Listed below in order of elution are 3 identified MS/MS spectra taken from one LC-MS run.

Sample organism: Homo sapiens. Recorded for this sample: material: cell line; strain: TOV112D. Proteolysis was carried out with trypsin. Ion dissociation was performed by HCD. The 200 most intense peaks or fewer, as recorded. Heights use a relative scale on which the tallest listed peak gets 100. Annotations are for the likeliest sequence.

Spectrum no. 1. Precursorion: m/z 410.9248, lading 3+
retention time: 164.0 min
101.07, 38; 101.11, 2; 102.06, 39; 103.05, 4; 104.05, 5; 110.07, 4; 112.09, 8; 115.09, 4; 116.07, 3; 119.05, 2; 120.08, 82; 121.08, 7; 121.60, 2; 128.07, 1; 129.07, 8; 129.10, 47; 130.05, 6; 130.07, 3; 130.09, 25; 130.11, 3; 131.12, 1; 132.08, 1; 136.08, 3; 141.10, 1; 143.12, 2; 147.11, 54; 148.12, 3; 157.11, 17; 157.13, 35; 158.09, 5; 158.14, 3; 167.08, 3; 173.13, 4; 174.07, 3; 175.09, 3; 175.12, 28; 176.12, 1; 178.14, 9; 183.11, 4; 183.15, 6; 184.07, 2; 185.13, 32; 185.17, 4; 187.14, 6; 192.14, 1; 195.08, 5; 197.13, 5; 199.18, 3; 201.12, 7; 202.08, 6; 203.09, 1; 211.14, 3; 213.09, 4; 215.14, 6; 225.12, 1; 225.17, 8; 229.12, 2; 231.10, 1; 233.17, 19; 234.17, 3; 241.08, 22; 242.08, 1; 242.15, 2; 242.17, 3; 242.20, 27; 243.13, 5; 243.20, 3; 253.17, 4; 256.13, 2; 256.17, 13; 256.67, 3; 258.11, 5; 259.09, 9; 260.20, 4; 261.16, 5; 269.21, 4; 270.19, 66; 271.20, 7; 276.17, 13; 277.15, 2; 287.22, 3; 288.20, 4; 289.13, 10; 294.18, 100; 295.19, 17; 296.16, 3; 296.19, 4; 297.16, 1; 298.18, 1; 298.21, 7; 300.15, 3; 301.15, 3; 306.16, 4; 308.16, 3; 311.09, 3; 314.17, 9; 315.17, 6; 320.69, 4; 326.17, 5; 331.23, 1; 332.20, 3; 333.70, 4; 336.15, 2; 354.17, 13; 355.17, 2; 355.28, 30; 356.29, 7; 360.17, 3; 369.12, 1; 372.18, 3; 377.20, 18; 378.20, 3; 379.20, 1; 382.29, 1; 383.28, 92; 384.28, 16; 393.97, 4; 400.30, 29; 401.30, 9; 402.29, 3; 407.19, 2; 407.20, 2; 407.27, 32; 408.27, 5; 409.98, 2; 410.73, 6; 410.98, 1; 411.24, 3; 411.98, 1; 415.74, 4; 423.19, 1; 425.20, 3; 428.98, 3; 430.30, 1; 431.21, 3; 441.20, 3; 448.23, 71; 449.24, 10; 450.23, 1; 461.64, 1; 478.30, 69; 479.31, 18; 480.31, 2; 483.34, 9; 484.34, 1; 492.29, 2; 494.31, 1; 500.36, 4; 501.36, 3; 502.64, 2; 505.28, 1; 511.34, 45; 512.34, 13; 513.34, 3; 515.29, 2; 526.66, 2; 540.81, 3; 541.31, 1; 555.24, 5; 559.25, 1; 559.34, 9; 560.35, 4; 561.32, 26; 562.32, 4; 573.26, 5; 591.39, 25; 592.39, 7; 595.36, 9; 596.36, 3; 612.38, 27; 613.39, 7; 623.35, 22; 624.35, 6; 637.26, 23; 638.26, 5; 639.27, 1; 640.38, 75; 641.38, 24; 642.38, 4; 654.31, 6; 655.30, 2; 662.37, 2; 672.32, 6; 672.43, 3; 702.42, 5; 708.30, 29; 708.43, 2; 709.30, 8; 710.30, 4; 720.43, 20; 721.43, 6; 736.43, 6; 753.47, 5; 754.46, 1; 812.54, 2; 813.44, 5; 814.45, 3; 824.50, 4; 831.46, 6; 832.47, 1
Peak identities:
* 101.07 = immonium Q
* 101.11 = immonium K
* 102.06 = immonium E
* 112.09 = immonium R-NH3
* 120.08 = immonium F
* 121.08 = immonium F M+1
* 129.10 = y_1-H2O
* 130.09 = y_1-NH3
* 147.11 = y_1
* 148.12 = y_1 M+1
* 157.13 = internal LA-CO
* 158.14 = internal LA-CO M+1
* 185.13 = internal LA
* 192.14 = b_3²⁺
* 215.14 = internal EL-CO
* 225.12 = internal EL-H2O
* 233.17 = internal IF-CO
* 234.17 = internal IF-CO M+1
* 242.15 = internal IQ
* 242.20 = a_2
* 243.13 = internal EL
* 243.20 = a_2 M+1
* 253.17 = b_2-NH3
* 256.17 = b_4²⁺
* 256.67 = b_4²⁺ M+1
* 258.11 = internal QE
* 261.16 = internal IF
* 270.19 = b_2
* 271.20 = b_2 M+1
* 276.17 = y_2-H2O
* 277.15 = y_2-NH3
* 294.18 = y_2
* 295.19 = y_2 M+1
* 296.16 = internal ELA-H2O
* 296.19 = y_5²⁺
* 298.21 = internal LAI
* 314.17 = internal ELA
* 320.69 = b_5²⁺
* 332.20 = internal AIF
* 355.28 = a_3
* 356.29 = a_3 M+1
* 383.28 = b_3
* 384.28 = b_3 M+1
* 407.27 = y_3
* 408.27 = y_3 M+1
* 415.74 = y_7-H2O²⁺
* 478.30 = y_4
* 479.31 = y_4 M+1
* 480.31 = y_4 M+2
* 483.34 = a_4
* 484.34 = a_4 M+1
* 494.31 = b_4-NH3
* 511.34 = b_4
* 512.34 = b_4 M+1
* 513.34 = b_4 M+2
* 591.39 = y_5
* 592.39 = y_5 M+1
* 612.38 = a_5
* 613.39 = a_5 M+1
* 623.35 = b_5-NH3
* 624.35 = b_5-NH3 M+1
* 640.38 = b_5
* 641.38 = b_5 M+1
* 642.38 = b_5 M+2
* 702.42 = y_6-H2O
* 720.43 = y_6
* 721.43 = y_6 M+1
* 736.43 = b_6-NH3
* 824.50 = b_7
* 831.46 = y_7-NH3
* 832.47 = y_7-NH3 M+1
Peptide call: RIIQELAIFK (prob. 99%)
Error: +2.4 ppm; Protein's organism: Homo sapiens

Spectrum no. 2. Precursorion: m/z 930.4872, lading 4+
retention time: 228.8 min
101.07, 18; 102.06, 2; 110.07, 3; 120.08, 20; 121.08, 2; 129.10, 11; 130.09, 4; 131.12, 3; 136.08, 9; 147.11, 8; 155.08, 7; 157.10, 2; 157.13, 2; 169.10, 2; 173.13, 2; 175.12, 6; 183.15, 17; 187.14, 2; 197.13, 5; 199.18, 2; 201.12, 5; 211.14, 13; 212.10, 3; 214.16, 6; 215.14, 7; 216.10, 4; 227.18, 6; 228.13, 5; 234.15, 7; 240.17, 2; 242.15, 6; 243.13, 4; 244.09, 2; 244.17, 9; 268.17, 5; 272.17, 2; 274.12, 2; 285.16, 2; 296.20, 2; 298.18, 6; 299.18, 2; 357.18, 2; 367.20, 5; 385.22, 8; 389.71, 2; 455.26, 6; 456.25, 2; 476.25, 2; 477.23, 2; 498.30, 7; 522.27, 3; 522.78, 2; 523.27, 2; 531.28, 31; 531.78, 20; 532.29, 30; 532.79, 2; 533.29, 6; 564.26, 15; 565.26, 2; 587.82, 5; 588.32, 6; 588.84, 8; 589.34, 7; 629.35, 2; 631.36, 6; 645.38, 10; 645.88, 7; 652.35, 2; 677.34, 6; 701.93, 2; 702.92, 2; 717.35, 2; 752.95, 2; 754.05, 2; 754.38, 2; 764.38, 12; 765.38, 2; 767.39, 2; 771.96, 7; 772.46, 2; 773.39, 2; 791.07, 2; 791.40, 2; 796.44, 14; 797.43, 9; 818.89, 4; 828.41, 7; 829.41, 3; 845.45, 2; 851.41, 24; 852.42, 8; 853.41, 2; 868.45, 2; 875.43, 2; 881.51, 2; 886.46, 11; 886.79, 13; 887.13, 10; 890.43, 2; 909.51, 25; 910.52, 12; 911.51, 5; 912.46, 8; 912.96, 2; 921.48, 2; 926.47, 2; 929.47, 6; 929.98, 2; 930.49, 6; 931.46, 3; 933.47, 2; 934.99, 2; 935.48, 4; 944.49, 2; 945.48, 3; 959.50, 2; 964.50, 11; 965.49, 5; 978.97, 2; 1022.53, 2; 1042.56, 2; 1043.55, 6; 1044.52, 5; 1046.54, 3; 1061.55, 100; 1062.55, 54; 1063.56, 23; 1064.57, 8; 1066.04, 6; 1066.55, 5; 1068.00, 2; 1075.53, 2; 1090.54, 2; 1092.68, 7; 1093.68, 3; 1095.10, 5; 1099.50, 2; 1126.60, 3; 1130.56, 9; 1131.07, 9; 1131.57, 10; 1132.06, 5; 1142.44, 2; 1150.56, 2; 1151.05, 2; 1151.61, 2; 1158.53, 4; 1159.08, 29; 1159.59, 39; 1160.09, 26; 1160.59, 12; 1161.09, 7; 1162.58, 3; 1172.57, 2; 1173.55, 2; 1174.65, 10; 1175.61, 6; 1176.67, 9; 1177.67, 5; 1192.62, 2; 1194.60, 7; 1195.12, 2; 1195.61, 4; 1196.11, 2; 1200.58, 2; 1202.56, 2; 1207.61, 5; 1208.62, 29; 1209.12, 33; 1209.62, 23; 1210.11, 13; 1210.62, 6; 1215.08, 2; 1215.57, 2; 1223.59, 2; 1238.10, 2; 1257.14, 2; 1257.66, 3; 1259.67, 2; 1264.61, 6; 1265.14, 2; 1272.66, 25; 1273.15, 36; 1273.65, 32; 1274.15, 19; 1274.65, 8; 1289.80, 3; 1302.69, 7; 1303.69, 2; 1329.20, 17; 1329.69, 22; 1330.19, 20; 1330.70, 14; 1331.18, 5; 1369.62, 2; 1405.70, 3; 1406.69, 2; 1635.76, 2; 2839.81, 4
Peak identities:
* 101.07 = immonium Q
* 102.06 = immonium E
* 110.07 = immonium H
* 129.10 = y_1-H2O
* 130.09 = y_1-NH3
* 147.11 = y_1
* 155.08 = internal PG
* 157.10 = internal GV
* 173.13 = internal LS-CO
* 183.15 = internal LP-CO
* 187.14 = internal LT-CO
* 197.13 = internal LT-H2O
* 199.18 = internal LI-CO
* 201.12 = internal LS
* 211.14 = internal LP
* 214.16 = internal QL-CO
* 215.14 = internal LT
* 216.10 = internal SQ
* 227.18 = internal LI
* 228.13 = internal NL
* 234.15 = y_2
* 242.15 = internal QL
* 244.09 = internal NE
* 268.17 = internal LPG
* 274.12 = y_5-NH3²⁺
* 285.16 = internal GVQ
* 298.18 = b_5²⁺
* 385.22 = b_3
* 389.71 = b_7-H2O²⁺
* 455.26 = b_8²⁺
* 477.23 = y_4
* 498.30 = b_4
* 522.27 = y_10-H2O²⁺
* 522.78 = y_10-H2O²⁺ M+1
* 531.28 = y_10²⁺
* 531.78 = y_10²⁺ M+1
* 564.26 = y_5
* 565.26 = y_5 M+1
* 587.82 = y_11²⁺
* 588.32 = y_11²⁺ M+1
* 588.84 = b_11²⁺
* 589.34 = b_11²⁺ M+1
* 645.38 = b_12²⁺
* 645.88 = b_12²⁺ M+1
* 677.34 = y_6
* 701.93 = b_13²⁺
* 754.05 = b_20³⁺
* 754.38 = b_20³⁺ M+1
* 764.38 = y_7
* 765.38 = y_7 M+1
* 796.44 = b_7
* 851.41 = y_8
* 852.42 = y_8 M+1
* 886.46 = b_24³⁺
* 886.79 = b_24³⁺ M+1
* 887.13 = b_24³⁺ M+2
* 909.51 = b_8
* 910.52 = b_8 M+1
* 964.50 = y_9
* 1043.55 = y_10-H2O
* 1044.52 = y_10-NH3
* 1061.55 = y_10
* 1062.55 = y_10 M+1
* 1063.56 = y_10 M+2
* 1064.57 = y_10 M+3
* 1066.04 = b_19²⁺
* 1099.50 = y_20-NH3²⁺
* 1130.56 = b_20²⁺
* 1131.07 = b_20²⁺ M+1
* 1131.57 = b_20²⁺ M+2
* 1150.56 = b_21-NH3²⁺
* 1158.53 = y_21²⁺
* 1159.08 = b_21²⁺
* 1159.59 = b_21²⁺ M+1
* 1160.09 = b_21²⁺ M+2
* 1160.59 = b_21²⁺ M+3
* 1174.65 = y_11
* 1176.67 = b_11
* 1177.67 = b_11 M+1
* 1208.62 = b_22²⁺
* 1209.12 = b_22²⁺ M+1
* 1209.62 = b_22²⁺ M+2
* 1210.11 = b_22²⁺ M+3
* 1215.08 = y_22²⁺
* 1272.66 = b_23²⁺
* 1273.15 = b_23²⁺ M+1
* 1273.65 = b_23²⁺ M+2
* 1274.15 = b_23²⁺ M+3
* 1302.69 = y_12
* 1303.69 = y_12 M+1
* 1329.20 = b_24²⁺
* 1329.69 = b_24²⁺ M+1
* 1330.19 = b_24²⁺ M+2
* 1330.70 = b_24²⁺ M+3
Peptide call: RLDLPSNLPGLILTSEHC(+57.02)NEGVQLPLSSLSQDSK picked at isotope +1 (prob. 90%)
Protein's organism: Homo sapiens

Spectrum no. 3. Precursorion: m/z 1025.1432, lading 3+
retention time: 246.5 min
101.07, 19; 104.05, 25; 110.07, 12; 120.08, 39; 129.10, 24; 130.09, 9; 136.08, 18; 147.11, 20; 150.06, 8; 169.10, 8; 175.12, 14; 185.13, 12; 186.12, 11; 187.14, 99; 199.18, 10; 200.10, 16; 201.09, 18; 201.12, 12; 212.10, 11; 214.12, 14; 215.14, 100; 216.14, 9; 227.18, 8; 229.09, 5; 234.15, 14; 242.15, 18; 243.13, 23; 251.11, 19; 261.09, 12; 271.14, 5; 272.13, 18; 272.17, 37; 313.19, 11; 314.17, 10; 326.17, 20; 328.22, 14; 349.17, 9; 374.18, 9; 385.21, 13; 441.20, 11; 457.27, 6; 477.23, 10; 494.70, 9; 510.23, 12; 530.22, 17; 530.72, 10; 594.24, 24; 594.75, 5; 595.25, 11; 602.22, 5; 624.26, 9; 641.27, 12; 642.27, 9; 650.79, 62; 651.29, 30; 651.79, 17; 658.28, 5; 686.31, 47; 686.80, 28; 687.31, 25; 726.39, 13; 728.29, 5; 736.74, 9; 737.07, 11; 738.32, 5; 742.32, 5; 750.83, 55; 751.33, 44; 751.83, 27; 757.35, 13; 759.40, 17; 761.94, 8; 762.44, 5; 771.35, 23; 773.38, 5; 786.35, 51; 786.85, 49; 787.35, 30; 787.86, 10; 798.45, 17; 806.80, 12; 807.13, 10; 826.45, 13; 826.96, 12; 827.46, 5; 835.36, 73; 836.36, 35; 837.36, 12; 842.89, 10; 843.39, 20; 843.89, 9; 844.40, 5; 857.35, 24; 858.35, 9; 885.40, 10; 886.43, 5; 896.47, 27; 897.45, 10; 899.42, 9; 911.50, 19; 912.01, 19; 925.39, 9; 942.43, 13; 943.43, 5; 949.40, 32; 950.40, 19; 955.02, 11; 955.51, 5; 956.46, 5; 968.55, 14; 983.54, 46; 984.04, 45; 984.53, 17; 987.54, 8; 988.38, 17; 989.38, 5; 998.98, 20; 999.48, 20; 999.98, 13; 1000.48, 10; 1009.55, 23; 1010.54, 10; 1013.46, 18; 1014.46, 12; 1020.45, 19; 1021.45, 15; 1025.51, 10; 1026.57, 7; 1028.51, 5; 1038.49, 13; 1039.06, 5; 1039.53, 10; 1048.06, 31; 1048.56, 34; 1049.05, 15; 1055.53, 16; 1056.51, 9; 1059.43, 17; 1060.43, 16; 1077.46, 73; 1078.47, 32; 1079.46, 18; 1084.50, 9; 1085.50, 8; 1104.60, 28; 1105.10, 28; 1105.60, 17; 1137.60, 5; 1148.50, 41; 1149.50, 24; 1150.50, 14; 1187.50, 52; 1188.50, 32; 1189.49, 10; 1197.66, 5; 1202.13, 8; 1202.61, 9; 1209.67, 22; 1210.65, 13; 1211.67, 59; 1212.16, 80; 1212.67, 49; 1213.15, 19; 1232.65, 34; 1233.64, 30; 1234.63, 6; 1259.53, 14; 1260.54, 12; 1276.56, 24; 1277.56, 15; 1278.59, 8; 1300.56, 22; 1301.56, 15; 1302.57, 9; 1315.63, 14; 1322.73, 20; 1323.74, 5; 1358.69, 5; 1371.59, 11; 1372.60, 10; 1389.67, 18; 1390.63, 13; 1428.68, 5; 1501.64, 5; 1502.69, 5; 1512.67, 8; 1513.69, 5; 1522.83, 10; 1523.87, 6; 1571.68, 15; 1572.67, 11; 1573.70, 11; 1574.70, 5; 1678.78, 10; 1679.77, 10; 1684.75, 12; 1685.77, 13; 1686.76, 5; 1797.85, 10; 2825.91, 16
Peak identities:
* 101.07 = immonium Q
* 104.05 = immonium M
* 110.07 = immonium H
* 129.10 = y_1-H2O
* 130.09 = y_1-NH3
* 147.11 = y_1
* 185.13 = internal IA
* 199.18 = internal LL-CO
* 200.10 = internal AQ
* 201.09 = internal AE
* 212.10 = internal NP
* 227.18 = internal LL
* 234.15 = y_2
* 242.15 = internal QI
* 261.09 = internal EM
* 272.13 = internal AEA
* 313.19 = internal AQI
* 314.17 = internal IAE
* 349.17 = y_3
* 385.21 = internal IAEA
* 477.23 = y_4
* 494.70 = b_9²⁺
* 510.23 = b_5
* 530.22 = b_10²⁺
* 530.72 = b_10²⁺ M+1
* 594.24 = b_11²⁺
* 602.22 = internal PNM(+15.99)QD
* 624.26 = y_5
* 641.27 = b_6
* 642.27 = b_6 M+1
* 650.79 = b_12²⁺
* 651.29 = b_12²⁺ M+1
* 686.31 = b_13²⁺
* 686.80 = b_13²⁺ M+1
* 687.31 = b_13²⁺ M+2
* 738.32 = y_6
* 742.32 = b_14-NH3²⁺
* 750.83 = b_14²⁺
* 751.33 = b_14²⁺ M+1
* 751.83 = b_14²⁺ M+2
* 786.35 = b_15²⁺
* 786.85 = b_15²⁺ M+1
* 787.35 = b_15²⁺ M+2
* 835.36 = y_7
* 836.36 = y_7 M+1
* 837.36 = y_7 M+2
* 842.89 = b_16²⁺
* 843.39 = y_16-NH3²⁺
* 843.89 = y_16-NH3²⁺ M+1
* 857.35 = b_8
* 858.35 = b_8 M+1
* 885.40 = y_8-CH4SO
* 899.42 = b_17²⁺
* 949.40 = y_8
* 950.40 = y_8 M+1
* 988.38 = b_9
* 989.38 = b_9 M+1
* 998.98 = b_19²⁺
* 999.48 = b_19²⁺ M+1
* 999.98 = b_19²⁺ M+2
* 1000.48 = b_19²⁺ M+3
* 1013.46 = y_10-CH4SO
* 1014.46 = y_10-CH4SO M+1
* 1020.45 = y_9
* 1021.45 = y_9 M+1
* 1059.43 = b_10
* 1060.43 = b_10 M+1
* 1077.46 = y_10
* 1078.47 = y_10 M+1
* 1084.50 = y_11-CH4SO
* 1085.50 = y_11-CH4SO M+1
* 1148.50 = y_11
* 1149.50 = y_11 M+1
* 1150.50 = y_11 M+2
* 1187.50 = b_11
* 1188.50 = b_11 M+1
* 1259.53 = y_12-NH3
* 1260.54 = y_12-NH3 M+1
* 1276.56 = y_12
* 1277.56 = y_12 M+1
* 1300.56 = b_12
* 1301.56 = b_12 M+1
* 1302.57 = b_12 M+2
* 1371.59 = b_13
* 1372.60 = b_13 M+1
* 1571.68 = b_15
* 1684.75 = b_16
* 1797.85 = b_17
Peptide call: HSADVMSEMAQIAEALLQAGANPNM(+15.99)QDSK (prob. 99%)
Error: +4.1 ppm; Protein's organism: Homo sapiens